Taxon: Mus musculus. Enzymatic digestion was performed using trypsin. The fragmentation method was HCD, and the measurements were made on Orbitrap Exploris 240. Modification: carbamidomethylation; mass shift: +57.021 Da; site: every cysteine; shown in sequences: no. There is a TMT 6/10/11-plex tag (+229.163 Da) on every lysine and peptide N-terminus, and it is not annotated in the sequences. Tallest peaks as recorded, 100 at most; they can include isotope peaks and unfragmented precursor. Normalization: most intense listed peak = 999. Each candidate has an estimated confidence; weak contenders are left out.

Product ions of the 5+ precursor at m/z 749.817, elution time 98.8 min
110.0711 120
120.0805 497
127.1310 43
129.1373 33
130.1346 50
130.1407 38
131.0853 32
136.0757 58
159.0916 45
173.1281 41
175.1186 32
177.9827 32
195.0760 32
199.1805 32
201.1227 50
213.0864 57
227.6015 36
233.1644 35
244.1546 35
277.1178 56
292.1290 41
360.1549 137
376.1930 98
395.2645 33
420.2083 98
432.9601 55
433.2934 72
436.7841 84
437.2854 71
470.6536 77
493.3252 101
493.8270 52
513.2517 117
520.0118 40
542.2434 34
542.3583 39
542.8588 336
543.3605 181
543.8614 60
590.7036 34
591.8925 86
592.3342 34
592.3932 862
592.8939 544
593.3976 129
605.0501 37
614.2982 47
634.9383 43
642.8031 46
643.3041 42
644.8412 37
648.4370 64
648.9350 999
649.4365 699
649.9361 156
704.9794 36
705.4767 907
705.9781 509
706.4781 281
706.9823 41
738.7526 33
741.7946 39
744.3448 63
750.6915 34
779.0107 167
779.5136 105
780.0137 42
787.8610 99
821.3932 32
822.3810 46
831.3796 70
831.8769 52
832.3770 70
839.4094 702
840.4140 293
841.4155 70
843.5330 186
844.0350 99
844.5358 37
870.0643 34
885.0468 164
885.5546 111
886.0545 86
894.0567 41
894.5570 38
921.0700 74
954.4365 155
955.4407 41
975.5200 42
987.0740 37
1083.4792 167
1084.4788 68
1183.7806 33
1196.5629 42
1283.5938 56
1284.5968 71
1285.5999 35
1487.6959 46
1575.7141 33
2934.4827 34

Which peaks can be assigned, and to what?
110.0711 -> H immonium | 120.0805 -> F immonium | 127.1310 -> reporter ion | 129.1373 -> reporter ion | 130.1346 -> reporter ion | 130.1407 -> reporter ion | 173.1281 -> LS-CO internal | 175.1186 -> y1 | 201.1227 -> LS internal | 213.0864 -> DP internal | 277.1178 -> FE internal | 292.1290 -> SGF internal | 376.1930 -> y3 | 420.2083 -> y7(2+) | 436.7841 -> b4(2+) | 437.2854 -> b4(2+) iso1 | 493.3252 -> b5(2+) | 493.8270 -> b5(2+) iso1 | 513.2517 -> y4 | 542.2434 -> y9(2+) | 542.8588 -> b6(2+) | 543.3605 -> b6(2+) iso1 | 543.8614 -> b6(2+) iso2 | 592.3932 -> b7(2+) | 592.8939 -> b7(2+) iso1 | 593.3976 -> b7(2+) iso2 | 614.2982 -> y5 | 648.9350 -> b8(2+) | 649.4365 -> b8(2+) iso1 | 649.9361 -> b8(2+) iso2 | 705.4767 -> b9(2+) | 705.9781 -> b9(2+) iso1 | 706.4781 -> b9(2+) iso2 | 706.9823 -> b9(2+) iso3 | 744.3448 -> y13(2+) | 779.0107 -> b10(2+) | 779.5136 -> b10(2+) iso1 | 780.0137 -> b10(2+) iso2 | 787.8610 -> y14(2+) | 821.3932 -> y7-H2O | 822.3810 -> y7-NH3 | 831.3796 -> y15(2+) | 831.8769 -> y15(2+) iso1 | 832.3770 -> y15(2+) iso2 | 839.4094 -> y7 | 840.4140 -> y7 iso1 | 841.4155 -> y7 iso2 | 843.5330 -> b11(2+) | 844.0350 -> b11(2+) iso1 | 844.5358 -> b11(2+) iso2 | 885.0468 -> b12-H2O(2+) | 885.5546 -> b12-H2O(2+) iso1 | 886.0545 -> b12-H2O(2+) iso2 | 894.0567 -> b12(2+) | 894.5570 -> b12(2+) iso1 | 954.4365 -> y8 | 955.4407 -> y8 iso1 | 1083.4792 -> y9 | 1084.4788 -> y9 iso1 | 1183.7806 -> b7 | 1196.5629 -> y10 | 1283.5938 -> y11 | 1284.5968 -> y11 iso1 | 1285.5999 -> y11 iso2 | 1487.6959 -> y13

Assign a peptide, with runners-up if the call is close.
1. AVKDLVVLLFETALLSSGFSLEDPQTHSNR [0.99]

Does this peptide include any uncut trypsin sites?
1, on the C-terminal side of K3.

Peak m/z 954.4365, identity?
For m/z 954.4365, the assignment is y8: the last 8 residues (DPQTHSNR), charge 1+.

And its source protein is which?
Heat shock protein HSP 90-beta (Hsp90ab1, P11499), residues 650 to 679.

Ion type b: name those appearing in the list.
b4, b5, b6, b7, b8, b9, b10, b11 and b12.